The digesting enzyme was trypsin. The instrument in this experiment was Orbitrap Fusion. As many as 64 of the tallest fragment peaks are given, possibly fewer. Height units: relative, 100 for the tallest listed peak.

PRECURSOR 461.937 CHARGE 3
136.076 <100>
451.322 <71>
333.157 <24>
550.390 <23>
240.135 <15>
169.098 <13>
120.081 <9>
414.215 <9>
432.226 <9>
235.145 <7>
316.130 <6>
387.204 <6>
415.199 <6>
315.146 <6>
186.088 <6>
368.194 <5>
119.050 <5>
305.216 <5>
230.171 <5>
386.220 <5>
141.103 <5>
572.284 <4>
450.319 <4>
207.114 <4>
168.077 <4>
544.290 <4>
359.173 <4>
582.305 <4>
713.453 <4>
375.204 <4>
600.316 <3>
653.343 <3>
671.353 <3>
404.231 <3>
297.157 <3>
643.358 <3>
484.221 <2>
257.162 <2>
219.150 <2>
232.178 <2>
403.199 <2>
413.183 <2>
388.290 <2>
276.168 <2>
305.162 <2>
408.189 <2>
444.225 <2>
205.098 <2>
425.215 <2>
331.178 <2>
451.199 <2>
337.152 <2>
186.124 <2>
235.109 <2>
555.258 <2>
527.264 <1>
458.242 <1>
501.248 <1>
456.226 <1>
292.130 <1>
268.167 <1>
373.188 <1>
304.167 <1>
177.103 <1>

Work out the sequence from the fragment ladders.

The 3+ precursor at m/z 461.937 corresponds to a neutral mass of 1382.789 Da.

y series, read from the C-terminus, starting from water plus a proton (19.018):
y1 451.322: +432.304 = K(+304.21)
y2 550.390: +99.068 = V
y3 713.453: +163.063 = Y
Spacing between the final y ion and MH+: 670.34 = an unread stretch

Beginning at a proton (1.007), read the b ions from the N-terminus:
b2 186.088: +185.081 = perhaps A + N, or G + Q (order unknown)
b3 333.157: +147.069 = F
b4 432.226: +99.069 = V
b6 600.316: +168.090 = perhaps A + P (order unknown)
b7 671.353: +71.037 = A
MH+ minus water minus the last b ion: 694.43 = an unread stretch

So far the sequence reads [185.081 Da]FV[168.090 Da]AYVK[+304.2071], with masses in place of the unread parts.

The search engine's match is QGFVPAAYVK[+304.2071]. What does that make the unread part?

185.081 = QG (calculated 185.080)
168.090 = PA (calculated 168.090)
Calculated mass 1382.788 Da; observed 1382.789 Da.

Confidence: very high
Fragment annotation: 120.08 [immonium F], 136.08 [immonium Y], 141.10 [PA-CO internal], 168.08 [b2-H2O], 169.10 [PA internal], 177.10 [GF-CO internal], 186.09 [b2], 205.10 [GF internal], 207.11 [AY-CO internal], 235.11 [AY internal], 240.14 [PAA internal], 268.17 [VPA internal], 304.17 [GFV internal], 305.16 [a3], 305.22 [tag ion], 315.15 [b3-H2O], 316.13 [b3-NH3], 333.16 [b3], 403.20 [PAAY internal], 404.23 [a4], 414.22 [b4-H2O], 415.20 [b4-NH3], 432.23 [b4], 451.32 [y1], 550.39 [y2], 582.31 [b6-H2O], 600.32 [b6], 643.36 [a7], 653.34 [b7-H2O], 671.35 [b7], 713.45 [y3]